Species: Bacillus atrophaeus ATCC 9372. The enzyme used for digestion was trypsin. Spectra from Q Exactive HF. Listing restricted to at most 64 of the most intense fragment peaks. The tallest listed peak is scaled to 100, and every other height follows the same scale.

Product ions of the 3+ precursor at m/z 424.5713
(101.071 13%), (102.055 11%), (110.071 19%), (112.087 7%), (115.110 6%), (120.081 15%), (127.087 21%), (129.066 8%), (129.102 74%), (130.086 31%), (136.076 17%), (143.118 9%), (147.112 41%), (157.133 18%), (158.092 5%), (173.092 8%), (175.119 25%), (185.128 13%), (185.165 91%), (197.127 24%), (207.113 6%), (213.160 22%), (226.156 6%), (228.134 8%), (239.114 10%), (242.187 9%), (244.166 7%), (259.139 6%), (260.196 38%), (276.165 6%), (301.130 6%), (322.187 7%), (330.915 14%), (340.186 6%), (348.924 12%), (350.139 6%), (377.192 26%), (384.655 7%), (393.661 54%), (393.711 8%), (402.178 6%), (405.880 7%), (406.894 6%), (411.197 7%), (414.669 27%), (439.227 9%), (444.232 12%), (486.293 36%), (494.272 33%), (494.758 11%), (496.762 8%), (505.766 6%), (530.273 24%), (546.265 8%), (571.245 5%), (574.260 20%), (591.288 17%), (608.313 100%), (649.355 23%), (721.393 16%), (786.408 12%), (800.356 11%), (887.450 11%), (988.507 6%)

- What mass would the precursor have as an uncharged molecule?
  Using (m/z − 1.00728) × 3, the mass is 1270.692 Da.

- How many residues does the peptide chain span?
  Length: 11 residues.

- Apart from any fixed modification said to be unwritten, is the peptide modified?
  No reportable modification.

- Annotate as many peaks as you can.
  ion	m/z
y1	147.112
y2	260.196
y5	649.355
y7	887.450
y7++	444.232
y8	988.507
y8++	494.758
y9++	530.273
b2	213.160
b5	486.293
b7	786.408
b7++	393.711
y1-H2O	129.102
y1-NH3	130.086
y2-H2O	242.187
a2	185.165
int(PEL)	340.186
int(THY)	402.178
int(ATTH)	411.197
imm E	102.055
imm H	110.071
imm Y	136.076

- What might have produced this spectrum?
  1. VIATTHYPELK [99%]

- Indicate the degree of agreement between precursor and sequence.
  The error is -0.1 ppm, given a calculated m/z of 424.5713.

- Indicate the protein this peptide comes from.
  Endonuclease MutS2 (mutS2, A0ABM5LZK9), residues 444 to 454.